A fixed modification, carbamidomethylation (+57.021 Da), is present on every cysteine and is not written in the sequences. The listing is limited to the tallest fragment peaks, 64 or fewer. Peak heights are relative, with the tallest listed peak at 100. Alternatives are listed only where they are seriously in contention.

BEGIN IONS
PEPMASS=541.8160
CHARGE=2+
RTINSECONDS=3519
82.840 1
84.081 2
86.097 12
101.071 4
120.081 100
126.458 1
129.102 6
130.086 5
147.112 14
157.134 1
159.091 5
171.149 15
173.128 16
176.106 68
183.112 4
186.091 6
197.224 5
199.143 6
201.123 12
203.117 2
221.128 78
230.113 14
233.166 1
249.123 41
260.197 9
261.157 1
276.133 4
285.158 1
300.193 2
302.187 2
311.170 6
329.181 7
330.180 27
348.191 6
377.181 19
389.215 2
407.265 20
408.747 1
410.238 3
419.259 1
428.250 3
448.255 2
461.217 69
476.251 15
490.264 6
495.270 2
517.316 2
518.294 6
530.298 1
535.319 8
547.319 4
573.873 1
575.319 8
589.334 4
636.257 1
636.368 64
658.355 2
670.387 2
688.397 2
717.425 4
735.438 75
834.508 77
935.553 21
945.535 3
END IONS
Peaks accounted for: y1 147.11, y2 260.20, y3 407.27, y4 535.32, y5 636.37, y6 735.44, y7 834.51, y8 935.55, b2 249.12, b3 348.19, y1-H2O 129.10, y1-NH3 130.09, y4-H2O 517.32, y4-NH3 518.29, y6-H2O 717.43, y7-H2O 2+ 408.75, b3-H2O 330.18, b5-H2O 530.30, b6-H2O 658.36, a2 221.13, internal VV-CO 171.15, internal TV-CO 173.13, internal TV-H2O 183.11, internal VV 199.14, internal TV 201.12, internal TQ 230.11, internal FI-CO 233.17, internal FI 261.16, internal QF 276.13, internal TVV 300.19, internal VTQ-H2O 311.17, internal VTQ 329.18, internal TQF 377.18, internal QFI 389.22, internal VVTQ 428.25, internal VTQF 476.25, internal TQFI 490.26, immonium K-NH3 84.08, immonium L/I 86.10, immonium Q 101.07, immonium F 120.08
Best hit: FTVVTQFIK
ID confidence: 0.99
Alternatives: n/a
Molecular formula: C53H83N11O13
Calculated monoisotopic mass: 1081.6172 Da
Bonds covered: 8 of 8

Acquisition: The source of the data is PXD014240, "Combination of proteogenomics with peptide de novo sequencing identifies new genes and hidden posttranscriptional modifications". Derived from Sordaria macrospora. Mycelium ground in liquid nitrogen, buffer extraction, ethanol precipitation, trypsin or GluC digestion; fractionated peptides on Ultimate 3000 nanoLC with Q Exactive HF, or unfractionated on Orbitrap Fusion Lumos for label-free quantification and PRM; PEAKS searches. The sample: strain: R19027 (wild type); genotype: wild type; genome: PRJNA391581; material: mycelium; time: 7 days; medium: BMM liquid medium; method: trypsin digestion, pH 8. Cleaved with trypsin.